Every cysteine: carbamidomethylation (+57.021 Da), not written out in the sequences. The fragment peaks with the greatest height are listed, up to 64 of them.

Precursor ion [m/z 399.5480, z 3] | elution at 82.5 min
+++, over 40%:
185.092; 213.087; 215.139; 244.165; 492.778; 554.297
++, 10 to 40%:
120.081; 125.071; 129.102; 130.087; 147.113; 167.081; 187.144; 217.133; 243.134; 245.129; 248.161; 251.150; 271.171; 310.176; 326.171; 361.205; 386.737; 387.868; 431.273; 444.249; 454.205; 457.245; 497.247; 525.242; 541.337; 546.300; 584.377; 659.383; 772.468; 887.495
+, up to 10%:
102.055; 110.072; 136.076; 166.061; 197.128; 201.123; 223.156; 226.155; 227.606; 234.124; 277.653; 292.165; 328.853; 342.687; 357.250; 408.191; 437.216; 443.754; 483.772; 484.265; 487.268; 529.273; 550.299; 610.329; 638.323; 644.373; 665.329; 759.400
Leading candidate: DPPDLLDRQK [0.99]
Formula: C51H85N15O18
Calculated monoisotopic mass: 1195.6197 Da
Precursor error: +2.1 ppm
Matched intensity: 44%
Source protein: Spermatid perinuclear RNA-binding protein (STRBP, Q96SI9)
Residues whose order the peaks leave open: R8-Q9
Marked peaks: 129.102 = y1-H2O | 130.087 = y1-NH3 | 147.113 = y1 | 185.092 = a2 | 213.087 = b2 | 326.171 = internal-PDL | 328.853 = y8(3+) | 361.205 = y9(3+) | 386.737 = y6(2+) | 431.273 = y3 | 444.249 = y7(2+) | 483.772 = y8-H2O(2+) | 484.265 = y8-NH3(2+) | 492.778 = y8(2+) | 529.273 = y4-NH3 | 546.300 = y4 | 659.383 = y5 | 772.468 = y6 | 887.495 = y7

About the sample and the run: The sample material stems from Homo sapiens. Protein digestion was performed with trypsin. These are HCD spectra.